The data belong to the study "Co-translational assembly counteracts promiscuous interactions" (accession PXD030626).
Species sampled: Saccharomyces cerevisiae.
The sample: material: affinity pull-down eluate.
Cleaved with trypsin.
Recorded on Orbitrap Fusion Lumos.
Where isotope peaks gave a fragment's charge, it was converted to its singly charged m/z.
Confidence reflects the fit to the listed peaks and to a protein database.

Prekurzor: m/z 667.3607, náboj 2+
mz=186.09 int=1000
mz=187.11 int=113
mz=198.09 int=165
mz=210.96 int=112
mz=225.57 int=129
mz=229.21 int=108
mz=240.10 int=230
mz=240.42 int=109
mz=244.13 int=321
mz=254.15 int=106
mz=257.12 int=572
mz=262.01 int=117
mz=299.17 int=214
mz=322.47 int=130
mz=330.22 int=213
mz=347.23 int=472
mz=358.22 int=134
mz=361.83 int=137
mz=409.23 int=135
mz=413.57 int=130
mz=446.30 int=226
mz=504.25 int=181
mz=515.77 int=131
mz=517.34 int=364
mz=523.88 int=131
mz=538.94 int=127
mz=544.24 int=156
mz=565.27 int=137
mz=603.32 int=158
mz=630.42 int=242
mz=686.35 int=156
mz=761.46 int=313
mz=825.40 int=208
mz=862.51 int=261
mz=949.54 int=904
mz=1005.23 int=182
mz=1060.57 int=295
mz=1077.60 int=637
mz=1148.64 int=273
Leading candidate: NAAQSTMIAVTVK
Confidence in the match: 0.99
PTMs: none
Molecular formula: C56H100N16O19S
Calculated monoisotopic mass: 1332.7071 Da
Mass error: -0.2 ppm
Bond coverage: 9 of 12
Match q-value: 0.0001
Measured neutral mass: 1332.707 Da
Residues whose order the peaks leave open: N1-A2, T11-K13
What each peak is:
186.09  b2
240.10  b3-NH3
257.12  b3
347.23  y3
446.30  y4
517.34  y5
630.42  y6
761.46  y7
862.51  y8
949.54  y9
1060.57  y10-NH3
1077.60  y10
1148.64  y11